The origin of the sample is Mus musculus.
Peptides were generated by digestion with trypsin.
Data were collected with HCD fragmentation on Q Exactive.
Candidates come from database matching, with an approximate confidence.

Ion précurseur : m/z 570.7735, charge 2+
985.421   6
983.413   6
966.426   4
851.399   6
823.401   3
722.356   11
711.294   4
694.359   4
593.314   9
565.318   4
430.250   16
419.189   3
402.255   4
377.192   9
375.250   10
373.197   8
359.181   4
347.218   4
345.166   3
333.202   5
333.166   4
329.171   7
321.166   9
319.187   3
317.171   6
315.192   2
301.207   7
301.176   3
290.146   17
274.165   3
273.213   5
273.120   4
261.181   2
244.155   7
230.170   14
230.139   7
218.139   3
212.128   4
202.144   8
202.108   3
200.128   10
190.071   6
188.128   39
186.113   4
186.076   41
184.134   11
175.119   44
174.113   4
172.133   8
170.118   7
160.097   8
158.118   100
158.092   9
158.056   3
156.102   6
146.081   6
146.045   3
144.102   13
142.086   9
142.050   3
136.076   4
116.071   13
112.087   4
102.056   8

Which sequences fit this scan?
- [TMT6plex]-AEYEEDR, 0.99

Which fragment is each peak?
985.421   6 none
983.413   6 none
966.426   4 b6
851.399   6 b5
823.401   3 a5
722.356   11 b4
711.294   4 y5
694.359   4 a4
593.314   9 b3
565.318   4 a3
430.250   16 b2
419.189   3 y3
402.255   4 a2
377.192   9 none
375.250   10 none
373.197   8 none
359.181   4 none
347.218   4 none
345.166   3 none
333.202   5 none
333.166   4 none
329.171   7 none
321.166   9 none
319.187   3 none
317.171   6 none
315.192   2 none
301.207   7 b1
301.176   3 none
290.146   17 y2
274.165   3 none
273.213   5 a1
273.120   4 y2-NH3
261.181   2 none
244.155   7 none
230.170   14 whole tag
230.139   7 none
218.139   3 none
212.128   4 none
202.144   8 none
202.108   3 none
200.128   10 none
190.071   6 none
188.128   39 none
186.113   4 none
186.076   41 none
184.134   11 none
175.119   44 y1
174.113   4 none
172.133   8 none
170.118   7 none
160.097   8 none
158.118   100 none
158.092   9 y1-NH3
158.056   3 none
156.102   6 none
146.081   6 none
146.045   3 none
144.102   13 none
142.086   9 none
142.050   3 none
136.076   4 immonium Y
116.071   13 none
112.087   4 immonium R-NH3
102.056   8 immonium E